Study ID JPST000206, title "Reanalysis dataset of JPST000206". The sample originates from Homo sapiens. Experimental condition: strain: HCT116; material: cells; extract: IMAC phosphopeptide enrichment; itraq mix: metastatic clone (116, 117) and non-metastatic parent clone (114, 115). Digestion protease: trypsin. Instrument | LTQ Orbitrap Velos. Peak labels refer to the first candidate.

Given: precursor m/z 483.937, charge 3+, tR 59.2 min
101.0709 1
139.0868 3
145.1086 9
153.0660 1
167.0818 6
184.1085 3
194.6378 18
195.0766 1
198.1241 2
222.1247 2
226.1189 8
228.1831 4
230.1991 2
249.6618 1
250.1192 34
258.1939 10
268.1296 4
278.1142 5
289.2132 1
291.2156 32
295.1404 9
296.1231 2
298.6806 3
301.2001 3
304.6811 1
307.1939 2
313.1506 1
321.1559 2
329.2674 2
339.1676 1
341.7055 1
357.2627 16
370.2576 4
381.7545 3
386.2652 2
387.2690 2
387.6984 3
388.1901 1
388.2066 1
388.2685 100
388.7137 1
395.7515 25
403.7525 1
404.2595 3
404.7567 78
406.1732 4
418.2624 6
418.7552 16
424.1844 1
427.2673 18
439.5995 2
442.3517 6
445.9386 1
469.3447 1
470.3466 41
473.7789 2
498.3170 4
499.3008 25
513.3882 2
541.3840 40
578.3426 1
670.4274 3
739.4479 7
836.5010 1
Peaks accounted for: 101.0709 = imm. Q | 145.1086 = tag ion | 194.6378 = y2^2+ | 198.1241 = PQ-CO internal | 226.1189 = PQ internal | 230.1991 = a1 | 258.1939 = b1 | 291.2156 = y1 | 298.6806 = y4-NH3^2+ | 307.1939 = y4^2+ | 329.2674 = a2 | 341.7055 = y5-H3PO4^2+ | 357.2627 = b2 | 370.2576 = y2-H2O | 388.2685 = y2 | 442.3517 = a3 | 470.3466 = b3 | 498.3170 = y3-H2O | 499.3008 = y3-NH3 | 513.3882 = a4 | 541.3840 = b4 | 670.4274 = b5 | 739.4479 = b6-H3PO4 | 836.5010 = b7-H3PO4
Candidates:
- [iTRAQ4plex]-LVLAES[Phospho]PQPK[iTRAQ4plex]	confident, 99%
PTMs: an iTRAQ 4-plex tag on the N-terminus, phosphorylation on S6 and an iTRAQ 4-plex tag on K10 | Molecular formula: C57[13C]6H109N14[15N]2O20P | Bonds covered: 8 of 9 | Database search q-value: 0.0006 | From protein: Protein FAM193A (FAM193A, P78312) | Residues: 1139-1148 | Protein's organism: Homo sapiens | Neutral mass: 1448.789 Da | Order taken from the database: P7-Q8